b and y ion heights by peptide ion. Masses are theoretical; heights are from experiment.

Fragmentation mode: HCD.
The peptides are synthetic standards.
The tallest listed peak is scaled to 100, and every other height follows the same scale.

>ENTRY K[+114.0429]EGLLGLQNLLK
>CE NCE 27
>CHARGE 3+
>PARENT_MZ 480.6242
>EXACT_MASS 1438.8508
#m/z, relative abundance [%], Annotation
147.11, 17, y1
260.20, 11, y2
308.19, 6, y5(2+)
328.19, 1, b5(2+)
364.74, 10, y6(2+)
372.19, 6, b2
373.28, 5, y3
393.25, 3, y7(2+)
413.25, 2, b7(2+)
429.21, 13, b3
449.79, 11, y8(2+)
477.27, 2, b8(2+)
487.32, 26, y4
534.30, 5, b9(2+)
542.29, 96, b4
590.84, 5, b10(2+)
615.38, 82, y5
655.38, 22, b5
712.40, 77, b6
728.47, 20, y6
785.49, 100, y7
825.48, 11, b7
898.57, 11, y8
953.54, 2, b8
1067.58, 2, b9
1180.67, 1, b10
END

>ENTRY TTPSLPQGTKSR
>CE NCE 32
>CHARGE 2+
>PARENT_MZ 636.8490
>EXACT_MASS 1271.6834
#m/z, relative abundance [%], Annotation
203.10, 12, b2
262.15, 2, y2
387.22, 20, y7(2+)
443.76, 12, y8(2+)
487.27, 3, y9(2+)
500.27, 1, b5
535.80, 98, y10(2+)
548.32, 6, y5
586.33, 4, y11(2+)
676.37, 4, y6
773.43, 100, y7
886.51, 7, y8
973.54, 10, y9
1070.60, 35, y10
END

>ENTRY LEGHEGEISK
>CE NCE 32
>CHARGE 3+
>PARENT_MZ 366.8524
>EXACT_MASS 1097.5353
#m/z, relative abundance [%], Annotation
147.11, 61, y1
234.14, 100, y2
243.13, 2, b2
300.16, 5, b3
347.23, 17, y3
400.20, 39, y7(2+)
428.71, 20, y8(2+)
533.29, 32, y5
566.26, 8, b5
623.28, 7, b6
662.34, 37, y6
752.32, 13, b7
END

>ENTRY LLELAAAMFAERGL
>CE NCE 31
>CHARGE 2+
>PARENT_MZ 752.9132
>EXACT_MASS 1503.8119
#m/z, relative abundance [%], Annotation
132.10, 4, y1
189.12, 2, y2
227.18, 76, b2
345.22, 12, y3
356.22, 84, b3
469.30, 14, b4
474.27, 15, y4
540.34, 10, b5
545.30, 29, y5
611.38, 11, b6
682.41, 8, b7
687.37, 2, b13(2+)
692.37, 47, y6
696.37, 2, y13(2+)
823.41, 61, y7
894.45, 75, y8
965.49, 100, y9
1036.52, 82, y10
1149.61, 33, y11
1278.65, 31, y12
1391.74, 3, y13
END

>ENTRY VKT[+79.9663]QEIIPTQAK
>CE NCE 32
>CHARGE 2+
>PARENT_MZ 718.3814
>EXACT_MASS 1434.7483
#m/z, relative abundance [%], Annotation
147.11, 11, y1
218.15, 11, y2
228.17, 41, b2
346.21, 5, y3
409.18, 3, b3
447.26, 3, y4
544.31, 100, y5
657.39, 21, y6
666.29, 2, b5
668.85, 11, y11(2+)
770.48, 17, y7
779.37, 7, b6
892.45, 12, b7
899.52, 16, y8
1027.58, 13, y9
1208.59, 4, y10
END

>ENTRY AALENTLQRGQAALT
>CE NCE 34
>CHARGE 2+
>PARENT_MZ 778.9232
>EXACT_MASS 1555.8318
#m/z, relative abundance [%], Annotation
120.07, 16, y1
143.08, 53, b2
233.15, 60, y2
256.17, 100, b3
385.21, 27, b4
499.25, 9, b5
527.79, 17, b10(2+)
560.30, 5, y6
591.81, 37, b11(2+)
600.30, 16, b6
627.33, 28, b12(2+)
651.34, 4, y12(2+)
713.38, 5, b7
716.40, 31, y7
841.44, 12, b8
844.46, 39, y8
957.55, 57, y9
997.54, 22, b9
1054.56, 20, b10
1058.60, 40, y10
1172.64, 70, y11
1182.62, 50, b11
1253.66, 24, b12
1301.68, 40, y12
1324.70, 45, b13
1414.76, 8, y13
END